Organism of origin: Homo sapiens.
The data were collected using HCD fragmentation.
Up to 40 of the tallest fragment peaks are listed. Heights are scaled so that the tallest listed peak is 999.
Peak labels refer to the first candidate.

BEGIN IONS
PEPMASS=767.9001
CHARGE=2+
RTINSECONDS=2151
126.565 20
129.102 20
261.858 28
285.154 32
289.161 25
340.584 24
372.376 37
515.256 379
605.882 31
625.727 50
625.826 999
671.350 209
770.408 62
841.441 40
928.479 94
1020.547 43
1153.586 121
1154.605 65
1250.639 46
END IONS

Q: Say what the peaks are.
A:
m/z 625.826: y12²⁺
m/z 515.256: y4
m/z 671.350: y6
m/z 1153.586: y11
m/z 928.479: y9
m/z 770.408: y7
m/z 1250.639: y12
m/z 1020.547: b11
m/z 841.441: y8
m/z 285.154: b3
m/z 289.161: y2

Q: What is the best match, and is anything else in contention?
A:
1. LGNPPQSAVGVPENR - 99%